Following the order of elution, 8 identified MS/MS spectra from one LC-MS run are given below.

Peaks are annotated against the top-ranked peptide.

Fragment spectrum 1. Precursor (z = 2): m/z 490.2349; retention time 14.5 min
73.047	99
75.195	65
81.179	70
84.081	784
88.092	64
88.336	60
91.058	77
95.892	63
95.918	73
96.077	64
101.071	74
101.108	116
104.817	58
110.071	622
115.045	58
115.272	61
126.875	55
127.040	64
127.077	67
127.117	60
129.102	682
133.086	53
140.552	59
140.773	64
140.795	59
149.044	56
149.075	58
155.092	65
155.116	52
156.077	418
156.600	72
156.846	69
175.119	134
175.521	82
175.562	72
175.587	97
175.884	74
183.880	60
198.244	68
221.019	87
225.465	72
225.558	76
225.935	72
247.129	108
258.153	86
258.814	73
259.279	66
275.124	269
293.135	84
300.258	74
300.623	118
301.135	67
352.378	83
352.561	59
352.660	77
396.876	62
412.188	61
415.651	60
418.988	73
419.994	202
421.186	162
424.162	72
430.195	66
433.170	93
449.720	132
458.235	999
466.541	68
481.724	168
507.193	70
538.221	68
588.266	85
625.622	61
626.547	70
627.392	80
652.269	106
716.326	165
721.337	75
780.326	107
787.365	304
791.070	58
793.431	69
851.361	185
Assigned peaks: 175.119 y1 +R, 538.221 y4 +SEM(+15.99), 652.269 y5 +N, 780.326 y6 +Q, 851.361 y7 +A, 258.153 y2-CH4SO, 588.266 y5-CH4SO, 716.326 y6-CH4SO, 787.365 y7-CH4SO, 101.108 a1, 458.235 p-CH4SO++, 481.724 p-NH3++, 84.081 Imm-K-NH3, 101.071 Imm-Q
Plausible peptides:
#1 KAQNSEM(+15.99)R - highly likely
PTMs: oxidation on M7
Elemental formula: C37H66N14O15S
Error: -0.0 ppm
Bonds covered: 5 of 7
Measured neutral mass: 978.455 Da
Order not fixed by the main ion series: S5-M7

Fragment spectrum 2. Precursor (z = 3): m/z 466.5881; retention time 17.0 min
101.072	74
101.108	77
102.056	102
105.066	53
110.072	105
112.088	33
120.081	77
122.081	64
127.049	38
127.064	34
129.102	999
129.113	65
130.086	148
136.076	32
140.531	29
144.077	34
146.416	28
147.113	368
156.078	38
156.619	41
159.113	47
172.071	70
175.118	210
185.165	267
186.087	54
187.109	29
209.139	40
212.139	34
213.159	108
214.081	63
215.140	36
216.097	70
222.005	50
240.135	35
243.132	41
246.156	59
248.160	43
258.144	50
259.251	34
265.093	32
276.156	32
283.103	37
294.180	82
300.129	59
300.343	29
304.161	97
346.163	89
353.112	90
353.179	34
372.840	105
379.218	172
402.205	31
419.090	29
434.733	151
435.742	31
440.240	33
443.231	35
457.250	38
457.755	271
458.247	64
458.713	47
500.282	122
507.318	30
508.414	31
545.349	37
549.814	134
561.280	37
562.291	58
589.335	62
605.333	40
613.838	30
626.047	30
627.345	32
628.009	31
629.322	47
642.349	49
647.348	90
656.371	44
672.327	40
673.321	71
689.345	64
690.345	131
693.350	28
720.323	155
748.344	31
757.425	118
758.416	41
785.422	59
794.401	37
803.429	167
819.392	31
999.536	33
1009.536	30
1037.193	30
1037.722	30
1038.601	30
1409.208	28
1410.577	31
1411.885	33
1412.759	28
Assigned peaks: 147.113 y1 +K, 545.349 y4 +KNR, 757.425 y6 +PD, 379.218 y6++, 500.282 y8++ +IE, 549.814 y9++ +V, 613.838 y10++ +Q, 642.349 y11++ +G, 172.071 b2 +NG, 300.129 b3 +Q, 129.102 y1-H2O, 130.086 y1-NH3, 434.733 y7-H2O++, 605.333 y10-NH3++, 283.103 b3-NH3, 144.077 a2, 101.072 Imm-Q, 101.108 Imm-K, 102.056 Imm-E, 112.088 Imm-R-NH3, 129.113 Imm-R
Plausible peptides:
#1 NGQVIEPDKNRK - almost certain
PTMs: none
Elemental formula: C58H100N20O20
Error: +0.1 ppm
Bonds covered: 7 of 11
Measured neutral mass: 1396.742 Da
Order not fixed by the main ion series: I5-E6, P7-D8, K9-R11

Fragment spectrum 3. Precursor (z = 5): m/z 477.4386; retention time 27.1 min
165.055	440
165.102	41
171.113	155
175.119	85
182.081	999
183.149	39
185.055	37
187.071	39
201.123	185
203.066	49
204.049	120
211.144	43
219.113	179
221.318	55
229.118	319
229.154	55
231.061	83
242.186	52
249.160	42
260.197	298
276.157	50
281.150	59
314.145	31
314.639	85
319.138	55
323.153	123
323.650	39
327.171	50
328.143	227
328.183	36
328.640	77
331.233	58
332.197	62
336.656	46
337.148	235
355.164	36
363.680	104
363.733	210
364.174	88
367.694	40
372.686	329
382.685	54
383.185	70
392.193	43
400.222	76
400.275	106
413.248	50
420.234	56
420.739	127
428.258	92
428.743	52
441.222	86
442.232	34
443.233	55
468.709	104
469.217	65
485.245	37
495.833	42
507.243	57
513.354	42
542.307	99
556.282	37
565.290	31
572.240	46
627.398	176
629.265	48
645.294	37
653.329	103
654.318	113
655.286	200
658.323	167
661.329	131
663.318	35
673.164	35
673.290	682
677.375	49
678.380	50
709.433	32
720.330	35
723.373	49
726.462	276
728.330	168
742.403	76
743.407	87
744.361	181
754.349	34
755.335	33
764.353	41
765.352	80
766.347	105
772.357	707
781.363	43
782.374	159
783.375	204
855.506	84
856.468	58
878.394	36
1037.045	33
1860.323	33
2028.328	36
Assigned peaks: 485.245 y5, 556.282 y6 +A, 653.329 y7 +P, 327.171 y7++, 323.153 y10+++ +AEN, 661.329 y13++ +PEK, 441.222 y13+++, 663.318 b5, 878.394 y9-H2O, 723.373 y15-H2O++, 645.294 b5-H2O, 323.650 b5-NH3++, 744.361 b6-H2O, 372.686 b6-H2O++, 249.160 a2
Plausible peptides:
#1 LYDRDVASAAPEKAENPAGHGSK - highly likely
PTMs: none
Elemental formula: C101H159N31O36
Error: +0.1 ppm
Bonds covered: 6 of 22
Measured neutral mass: 2382.157 Da
Order not fixed by the main ion series: L1-D5, V6-A10, P11-K13, A14-N16, G19-K23

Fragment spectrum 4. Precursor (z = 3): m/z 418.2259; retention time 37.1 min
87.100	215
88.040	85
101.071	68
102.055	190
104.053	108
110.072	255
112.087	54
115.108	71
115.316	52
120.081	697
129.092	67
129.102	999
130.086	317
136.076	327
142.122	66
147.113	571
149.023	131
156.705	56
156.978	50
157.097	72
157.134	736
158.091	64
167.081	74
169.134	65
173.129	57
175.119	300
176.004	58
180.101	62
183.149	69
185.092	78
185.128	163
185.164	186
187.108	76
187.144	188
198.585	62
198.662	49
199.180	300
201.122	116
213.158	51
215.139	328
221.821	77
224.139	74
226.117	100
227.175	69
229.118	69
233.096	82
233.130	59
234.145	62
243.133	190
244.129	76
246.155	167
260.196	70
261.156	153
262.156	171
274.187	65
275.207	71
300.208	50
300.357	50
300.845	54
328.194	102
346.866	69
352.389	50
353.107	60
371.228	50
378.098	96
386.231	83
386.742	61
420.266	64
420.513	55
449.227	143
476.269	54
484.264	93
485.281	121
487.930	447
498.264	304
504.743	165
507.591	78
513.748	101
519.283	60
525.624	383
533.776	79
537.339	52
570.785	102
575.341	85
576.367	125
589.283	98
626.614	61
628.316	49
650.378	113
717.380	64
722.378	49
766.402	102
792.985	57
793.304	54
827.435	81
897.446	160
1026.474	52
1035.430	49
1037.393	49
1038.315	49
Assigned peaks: 147.113 y1 +K, 537.339 y4 +KYV, 766.402 y6 +ND, 897.446 y7 +M, 449.227 y7++, 513.748 y8++ +E, 227.175 b2 +IL, 129.102 y1-H2O, 130.086 y1-NH3, 504.743 y8-H2O++, 199.180 a2, 88.040 Imm-D, 102.055 Imm-E, 104.053 Imm-M, 136.076 Imm-Y
Plausible peptides:
#1 ILEMNDKYVK - almost certain
PTMs: none
Elemental formula: C56H93N13O17S
Error: +2.0 ppm
Bonds covered: 5 of 9
Measured neutral mass: 1251.656 Da
Order not fixed by the main ion series: N5-D6, K7-V9

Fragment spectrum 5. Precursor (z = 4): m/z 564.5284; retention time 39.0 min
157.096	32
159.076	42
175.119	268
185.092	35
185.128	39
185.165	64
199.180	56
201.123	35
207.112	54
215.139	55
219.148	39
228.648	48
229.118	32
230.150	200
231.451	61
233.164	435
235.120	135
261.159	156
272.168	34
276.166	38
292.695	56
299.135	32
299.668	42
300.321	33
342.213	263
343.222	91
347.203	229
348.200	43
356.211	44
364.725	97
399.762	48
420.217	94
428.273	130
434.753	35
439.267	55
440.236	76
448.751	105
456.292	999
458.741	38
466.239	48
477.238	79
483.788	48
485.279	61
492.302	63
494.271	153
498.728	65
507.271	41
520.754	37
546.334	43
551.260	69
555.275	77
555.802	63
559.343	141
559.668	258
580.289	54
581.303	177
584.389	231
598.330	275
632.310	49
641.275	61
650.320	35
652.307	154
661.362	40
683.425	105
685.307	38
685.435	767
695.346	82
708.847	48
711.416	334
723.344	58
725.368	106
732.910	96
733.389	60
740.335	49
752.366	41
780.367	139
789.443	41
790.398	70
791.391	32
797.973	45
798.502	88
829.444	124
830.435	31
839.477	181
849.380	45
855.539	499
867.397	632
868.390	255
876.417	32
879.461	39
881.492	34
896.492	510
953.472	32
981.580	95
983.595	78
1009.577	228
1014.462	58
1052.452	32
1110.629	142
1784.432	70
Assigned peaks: 175.119 y1 +R, 276.166 y2 +T, 347.203 y3 +A, 494.271 y4 +F, 581.303 y5 +S, 695.346 y6 +N, 752.366 y7 +G, 708.847 y13++, 235.120 b2 +HP, 740.335 b7, 849.380 y8-NH3
Plausible peptides:
#1 HPGSFDVVHVKDANGNSFATR - highly likely
PTMs: none
Elemental formula: C98H147N31O31
Error: -1.5 ppm
Bonds covered: 10 of 20
Measured neutral mass: 2254.084 Da
Order not fixed by the main ion series: H1-P2, G3-V7, H9-N14
Apparently also in the isolation window: VLRDNIQGITKPAIR (3+, m/z 565.34): 456.292 y4, 584.389 y5, 598.330 b5, 685.435 y6, 711.416 b6, 839.477 b7, 855.539 y8, 896.492 b8, 983.595 y9, 1009.577 b9, 1110.629 b10

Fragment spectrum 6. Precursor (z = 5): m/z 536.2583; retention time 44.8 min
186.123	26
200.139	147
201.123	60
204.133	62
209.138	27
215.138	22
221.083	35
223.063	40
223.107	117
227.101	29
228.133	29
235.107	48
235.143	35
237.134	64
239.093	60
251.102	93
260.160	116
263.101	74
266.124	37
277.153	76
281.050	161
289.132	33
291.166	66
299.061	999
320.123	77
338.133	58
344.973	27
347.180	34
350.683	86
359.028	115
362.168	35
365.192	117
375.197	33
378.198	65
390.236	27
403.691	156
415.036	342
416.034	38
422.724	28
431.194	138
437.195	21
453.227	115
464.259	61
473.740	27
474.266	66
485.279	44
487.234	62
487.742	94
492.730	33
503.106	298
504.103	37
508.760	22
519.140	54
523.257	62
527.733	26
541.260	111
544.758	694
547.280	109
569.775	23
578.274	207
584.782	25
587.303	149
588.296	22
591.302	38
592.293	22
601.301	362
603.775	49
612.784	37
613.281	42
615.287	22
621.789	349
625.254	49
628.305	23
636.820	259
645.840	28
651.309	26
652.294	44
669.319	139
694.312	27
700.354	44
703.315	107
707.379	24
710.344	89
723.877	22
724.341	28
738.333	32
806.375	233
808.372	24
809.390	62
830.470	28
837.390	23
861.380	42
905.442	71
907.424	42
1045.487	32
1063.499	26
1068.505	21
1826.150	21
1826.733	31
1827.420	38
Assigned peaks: 204.133 y2 +GK, 291.166 y3 +S, 378.198 y4 +S, 541.260 y5 +Y, 669.319 y6 +Q, 806.375 y7 +H, 403.691 y7++, 905.442 y8 +V, 453.227 y8++, 1068.505 y9 +Y, 578.274 y10++ +S, 621.789 y11++ +S, 703.315 y12++ +Y, 228.133 b2 +NI, 365.192 b3 +H, 464.259 b4 +V, 707.379 b7 +ATA, 422.724 b8++ +H, 544.758 b10++ +ED, 601.301 b11++ +L, 636.820 b12++ +A, 186.123 y2-H2O, 523.257 y5-H2O, 651.309 y6-H2O, 652.294 y6-NH3, 612.784 y11-H2O++, 613.281 y11-NH3++, 694.312 y12-H2O++, 347.180 b3-H2O, 592.293 b11-H2O++, 628.305 b12-NH3++, 200.139 a2, 209.138 int. HV-CO, 223.107 int. YS-CO, 235.107 int. AY, 237.134 int. HV, 251.102 int. YS, 266.124 int. HQ, 320.123 int. YSS-H2O, 338.133 int. YSS
Plausible peptides:
#1 NIHVATAHEDLAYSSYVHQYSSGK - almost certain
PTMs: none
Elemental formula: C118H173N33O39
Error: -0.6 ppm
Bonds covered: 18 of 23
Measured neutral mass: 2676.255 Da
Order not fixed by the main ion series: N1-I2, A5-A7, E9-D10, G23-K24

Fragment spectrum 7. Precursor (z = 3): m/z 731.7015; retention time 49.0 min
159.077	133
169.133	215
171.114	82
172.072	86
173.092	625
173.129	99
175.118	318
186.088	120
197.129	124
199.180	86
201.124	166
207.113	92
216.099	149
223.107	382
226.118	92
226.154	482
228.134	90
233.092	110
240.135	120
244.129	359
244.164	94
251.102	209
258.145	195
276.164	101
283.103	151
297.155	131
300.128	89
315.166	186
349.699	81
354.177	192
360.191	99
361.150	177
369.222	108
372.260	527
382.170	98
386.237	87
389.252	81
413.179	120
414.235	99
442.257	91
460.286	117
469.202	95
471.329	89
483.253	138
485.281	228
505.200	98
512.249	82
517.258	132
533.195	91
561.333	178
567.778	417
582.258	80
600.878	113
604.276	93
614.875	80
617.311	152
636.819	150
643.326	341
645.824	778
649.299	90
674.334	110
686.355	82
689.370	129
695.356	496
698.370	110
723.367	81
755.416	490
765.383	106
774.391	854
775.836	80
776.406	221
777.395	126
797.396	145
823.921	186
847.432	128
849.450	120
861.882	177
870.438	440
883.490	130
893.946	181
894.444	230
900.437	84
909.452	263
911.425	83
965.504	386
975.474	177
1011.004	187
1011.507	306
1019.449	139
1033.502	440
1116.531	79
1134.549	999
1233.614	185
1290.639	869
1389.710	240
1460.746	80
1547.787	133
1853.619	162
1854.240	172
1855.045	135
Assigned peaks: 372.260 y3 +PKK, 471.329 y4 +V, 883.490 y7 +PWE, 442.257 y7++, 723.367 y12++, 893.946 y15++ +GHF, 975.474 y16++ +Y, 1011.004 y17++ +A, 674.334 y17+++, 173.092 b2 +TA, 244.129 b3 +A, 582.258 b11++, 861.882 b15++, 911.425 b16++ +V, 686.355 y11-NH3++, 226.118 b3-H2O, 894.444 y15++ iso1, 1011.507 y17++ iso1
Plausible peptides:
#1 TAAYGHFGRDSFPWEVPKK - highly likely
PTMs: none
Elemental formula: C103H145N27O27
Error: +1.1 ppm
Bonds covered: 8 of 18
Measured neutral mass: 2192.083 Da
Order not fixed by the main ion series: T1-A2, G5-F7, G8-S11, P13-E15, P17-K19

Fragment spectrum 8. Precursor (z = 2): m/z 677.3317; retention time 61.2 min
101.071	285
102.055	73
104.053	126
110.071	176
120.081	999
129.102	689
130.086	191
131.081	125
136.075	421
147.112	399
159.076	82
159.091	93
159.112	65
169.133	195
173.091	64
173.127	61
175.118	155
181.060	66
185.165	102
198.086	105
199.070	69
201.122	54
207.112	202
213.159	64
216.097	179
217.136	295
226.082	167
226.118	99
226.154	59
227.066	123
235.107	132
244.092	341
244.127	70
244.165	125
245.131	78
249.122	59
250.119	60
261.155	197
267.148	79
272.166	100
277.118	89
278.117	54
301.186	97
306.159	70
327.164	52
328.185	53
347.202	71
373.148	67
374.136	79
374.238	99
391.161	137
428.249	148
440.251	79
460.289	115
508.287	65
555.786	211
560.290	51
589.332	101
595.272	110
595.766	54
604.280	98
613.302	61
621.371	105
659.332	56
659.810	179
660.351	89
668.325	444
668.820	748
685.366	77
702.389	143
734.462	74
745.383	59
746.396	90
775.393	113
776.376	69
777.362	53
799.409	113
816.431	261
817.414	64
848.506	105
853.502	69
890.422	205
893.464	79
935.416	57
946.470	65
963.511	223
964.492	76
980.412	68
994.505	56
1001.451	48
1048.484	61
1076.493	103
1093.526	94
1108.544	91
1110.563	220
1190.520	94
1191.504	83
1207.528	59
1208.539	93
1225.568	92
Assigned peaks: 147.112 y1 +K, 244.165 y2 +P, 428.249 y4 +PS, 745.383 y7 +SVM, 1093.526 y10 +NSF, 1207.528 b11, 129.102 y1-H2O, 130.086 y1-NH3, 226.154 y2-H2O, 1076.493 y10-NH3, 777.362 b7-H2O, 1190.520 b11-NH3, 668.325 p-H2O++, 668.820 p-NH3++, 104.053 Imm-M, 120.081 Imm-F
Plausible peptides:
#1 IM(+15.99)NSFSVMPSPK - highly likely
#2 IMNSFSVM(+15.99)PSPK - less likely
Positional isomers that this scan does not fully resolve.
PTMs: oxidation on M2
Elemental formula: C59H96N14O18S2
Error: +1.5 ppm
Bonds covered: 5 of 11
Measured neutral mass: 1352.649 Da
Order not fixed by the main ion series: I1-M2, N3-F5, S6-M8, P9-S10

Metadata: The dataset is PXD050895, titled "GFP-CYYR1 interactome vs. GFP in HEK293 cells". Species of origin: Homo sapiens. Digestion enzyme: trypsin. Note that the data were acquired on Q Exactive HF-X with HCD fragmentation.